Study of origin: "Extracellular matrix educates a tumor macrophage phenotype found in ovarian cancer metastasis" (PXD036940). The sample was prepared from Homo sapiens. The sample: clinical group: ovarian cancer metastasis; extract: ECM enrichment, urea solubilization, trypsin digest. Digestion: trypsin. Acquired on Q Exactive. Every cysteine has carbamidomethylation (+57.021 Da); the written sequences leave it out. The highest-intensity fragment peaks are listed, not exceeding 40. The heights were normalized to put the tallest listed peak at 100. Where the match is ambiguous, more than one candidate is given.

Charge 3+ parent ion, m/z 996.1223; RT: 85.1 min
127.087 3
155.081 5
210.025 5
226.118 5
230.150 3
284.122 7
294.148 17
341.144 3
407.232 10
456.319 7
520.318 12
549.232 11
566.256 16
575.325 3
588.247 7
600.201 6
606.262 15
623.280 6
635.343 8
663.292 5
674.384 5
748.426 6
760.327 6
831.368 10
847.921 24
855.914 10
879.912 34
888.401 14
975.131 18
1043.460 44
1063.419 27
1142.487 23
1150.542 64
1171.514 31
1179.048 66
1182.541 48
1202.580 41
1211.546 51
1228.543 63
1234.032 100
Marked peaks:
| m/z | ion |
|---|---|
| 294.148 | y2 |
| 407.232 | y3 |
| 520.318 | y4 |
| 635.343 | y5 |
| 748.426 | y6 |
| 879.912 | y15^2 |
| 1182.541 | y21^2 |
| 155.081 | b2 |
| 284.122 | b3 |
| 341.144 | b4 |
| 566.256 | b6 |
| 623.280 | b7 |
| 1043.460 | b11 |
| 1171.514 | b12 |
| 1228.543 | b13 |
| 663.292 | b14^2 |
| 1063.419 | b21^2 |
| 1234.032 | b24^2 |
| 230.150 | y2-CH4SO |
| 456.319 | y4-CH4SO |
| 847.921 | y15-CH4SO^2 |
| 1150.542 | y21-CH4SO^2 |
| 549.232 | b6-NH3 |
| 606.262 | b7-NH3 |
| 888.401 | b10-H2O |
| 127.087 | a2 |
| 226.118 | int. PQ |
Top candidate: GPEGPQGP(ox)P(ox)GHQGPP(ox)GPDECEILDIIM(ox)K
ID confidence: moderate, 65%
Competing matches: another sequence or form, very low, 35%
Precursor neutral mass: 2985.345 Da